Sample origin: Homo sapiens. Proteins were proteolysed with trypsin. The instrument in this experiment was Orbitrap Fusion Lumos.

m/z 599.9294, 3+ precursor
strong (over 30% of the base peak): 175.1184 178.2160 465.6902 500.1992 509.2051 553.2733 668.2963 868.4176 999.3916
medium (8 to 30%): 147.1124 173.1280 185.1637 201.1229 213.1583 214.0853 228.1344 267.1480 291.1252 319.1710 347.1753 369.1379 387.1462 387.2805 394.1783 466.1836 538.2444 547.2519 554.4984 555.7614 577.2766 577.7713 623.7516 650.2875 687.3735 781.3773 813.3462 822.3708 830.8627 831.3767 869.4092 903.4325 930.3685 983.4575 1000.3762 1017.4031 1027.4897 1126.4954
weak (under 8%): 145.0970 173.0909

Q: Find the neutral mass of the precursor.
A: Take the m/z, subtract 1.00728, multiply what remains by 3, and you get 1796.766 Da.

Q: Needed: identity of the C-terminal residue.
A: R, arginine.

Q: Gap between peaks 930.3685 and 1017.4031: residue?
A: Gap: 87.0346 | Match: serine (S) | Residue mass: 87.0320

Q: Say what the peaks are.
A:
m/z 175.1184: y1
m/z 319.1710: y3
m/z 553.2733: y5
m/z 668.2963: y6
m/z 781.3773: y7
m/z 868.4176: y8
m/z 983.4575: y9
m/z 830.8627: y15^2
m/z 291.1252: b5^2
m/z 930.3685: b8
m/z 465.6902: b8^2
m/z 1017.4031: b9
m/z 509.2051: b9^2
m/z 650.2875: y6-H2O
m/z 999.3916: b9-H2O
m/z 1000.3762: b9-NH3
m/z 500.1992: b9-H2O^2
m/z 173.1280: internal-SL-CO
m/z 201.1229: internal-SL

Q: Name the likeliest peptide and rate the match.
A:
  HGRDDSFDSLDSFGSR, probability 99%

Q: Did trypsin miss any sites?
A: Total missed: 1 (after R3).